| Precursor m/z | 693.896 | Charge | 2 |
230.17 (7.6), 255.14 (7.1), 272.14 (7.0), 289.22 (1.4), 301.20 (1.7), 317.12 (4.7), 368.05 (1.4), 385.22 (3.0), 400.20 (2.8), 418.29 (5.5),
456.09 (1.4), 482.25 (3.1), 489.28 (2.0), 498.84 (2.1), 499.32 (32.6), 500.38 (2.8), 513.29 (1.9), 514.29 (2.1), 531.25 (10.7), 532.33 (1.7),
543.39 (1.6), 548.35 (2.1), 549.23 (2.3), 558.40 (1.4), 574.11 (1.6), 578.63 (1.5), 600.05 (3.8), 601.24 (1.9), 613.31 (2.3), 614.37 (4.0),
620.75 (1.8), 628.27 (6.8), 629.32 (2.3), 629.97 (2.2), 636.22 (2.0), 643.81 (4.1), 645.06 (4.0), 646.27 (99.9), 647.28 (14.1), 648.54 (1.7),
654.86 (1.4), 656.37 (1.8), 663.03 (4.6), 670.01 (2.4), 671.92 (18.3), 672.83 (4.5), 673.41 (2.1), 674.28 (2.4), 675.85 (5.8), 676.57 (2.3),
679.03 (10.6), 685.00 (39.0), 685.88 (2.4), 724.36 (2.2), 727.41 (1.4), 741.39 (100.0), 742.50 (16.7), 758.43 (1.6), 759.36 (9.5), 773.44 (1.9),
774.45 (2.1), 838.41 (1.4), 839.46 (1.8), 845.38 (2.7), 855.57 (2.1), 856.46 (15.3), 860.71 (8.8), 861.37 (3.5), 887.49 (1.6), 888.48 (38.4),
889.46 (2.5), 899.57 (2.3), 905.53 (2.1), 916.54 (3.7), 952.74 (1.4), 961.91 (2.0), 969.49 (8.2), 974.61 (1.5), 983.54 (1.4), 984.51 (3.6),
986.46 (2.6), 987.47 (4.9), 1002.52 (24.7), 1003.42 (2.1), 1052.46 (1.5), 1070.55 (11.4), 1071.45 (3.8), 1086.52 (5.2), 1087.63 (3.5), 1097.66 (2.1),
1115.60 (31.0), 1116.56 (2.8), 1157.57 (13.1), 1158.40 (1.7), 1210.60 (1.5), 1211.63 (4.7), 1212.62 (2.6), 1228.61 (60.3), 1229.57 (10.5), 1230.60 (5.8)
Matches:
#1 (tmt)-STLDLENLPR [confident]
Elemental formula: C57[13C]4H104N15[15N]O20 | Theoretical neutral mass: 1385.7717 Da | Explained intensity: 64% | Protein match: Asparagine--tRNA ligase (asnS, P58694) | Position in protein: 180-189 | Organism: Escherichia coli | Observed mass: 1385.777 Da | Peptide ends: one end was not made by the enzyme | Order not shown by the fragments: none
Fragment annotation:
272.14,y2
385.22,y3
499.32,y4
741.39,y6
856.46,y7
969.49,y8
1070.55,y9
317.12,b1
418.29,b2
531.25,b3
646.27,b4
759.36,b5
888.48,b6
1002.52,b7
1115.60,b8
1212.62,b9
255.14,y2-NH3
482.25,y4-NH3
724.36,y6-NH3
400.20,b2-H2O
984.51,b7-H2O
1097.66,b8-H2O
685.00,parent-H2O^2
500.38,y4 M+1
532.33,b3 M+1
647.28,b4 M+1
742.50,y6 M+1
889.46,b6 M+1
1003.42,b7 M+1
1071.45,y9 M+1
1116.56,b8 M+1

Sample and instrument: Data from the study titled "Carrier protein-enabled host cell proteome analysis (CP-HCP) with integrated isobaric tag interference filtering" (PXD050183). The origin of the sample is Escherichia coli. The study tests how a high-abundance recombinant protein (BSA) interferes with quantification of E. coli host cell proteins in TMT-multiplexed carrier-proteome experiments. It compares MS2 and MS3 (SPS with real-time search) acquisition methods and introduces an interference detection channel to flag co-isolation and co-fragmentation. DH5-alpha E. coli grown in LB, lysed, trypsin-digested, TMT-labelled and multiplexed with varying carrier proteome and BSA; analysed on Orbitrap Fusion by data-dependent MS2 or SPS-MS3 with real-time search. Conditions of this sample: strain: DH5-alpha; material: cell lysate digest; medium: LB broth. The protease here was trypsin. Mass spectrometer: Orbitrap Fusion. Fragmentation method: CID. Fragments were measured at unit resolution, so match them within 0.5 m/z.